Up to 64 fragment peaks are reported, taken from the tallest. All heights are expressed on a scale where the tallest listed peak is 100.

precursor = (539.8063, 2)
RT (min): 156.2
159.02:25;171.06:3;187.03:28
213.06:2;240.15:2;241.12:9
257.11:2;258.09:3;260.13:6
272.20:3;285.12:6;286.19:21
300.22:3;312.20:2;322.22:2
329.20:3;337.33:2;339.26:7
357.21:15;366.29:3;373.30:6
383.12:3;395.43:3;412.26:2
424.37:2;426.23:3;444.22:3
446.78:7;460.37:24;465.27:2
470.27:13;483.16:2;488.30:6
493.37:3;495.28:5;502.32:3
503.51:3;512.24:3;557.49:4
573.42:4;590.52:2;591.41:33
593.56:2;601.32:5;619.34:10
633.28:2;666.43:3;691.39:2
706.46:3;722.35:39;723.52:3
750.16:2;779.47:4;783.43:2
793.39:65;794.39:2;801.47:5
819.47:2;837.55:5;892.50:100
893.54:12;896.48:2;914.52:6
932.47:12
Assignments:
892.50 y8
793.39 y7
722.35 y6
591.41 y5
187.03 b2
159.02 a2
460.37 y4
286.19 b3
357.21 b4
470.27 b5-H2O
893.54 y8 isotope
932.47 b9
619.34 b6
339.26 b4-H2O
446.78 y8²⁺
373.30 y3
914.52 b9-H2O
260.13 y2
488.30 b5
601.32 b6-H2O
801.47 b8-H2O
573.42 y5-H2O
258.09 a3
706.46 b7
329.20 a4
723.52 y6 isotope
794.39 y7 isotope
819.47 b8
Candidate: SVVAMMSLLK (prob. 99%)
Mods: none; Precursor error: +5.0 ppm; Bond coverage: 8 of 9; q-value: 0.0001; Order taken from the database: S1-V2

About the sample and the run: The sample originates from Leishmania donovani. Sample details: strain: HU3; material: promastigote cells; time: mid-logarithmic growth phase; medium: RPMI with 10% fetal bovine serum and hemin. The digestion used trypsin. Tandem mass spectra were obtained on LTQ Orbitrap Velos. The fragment scans are low resolution (about ±0.5 m/z).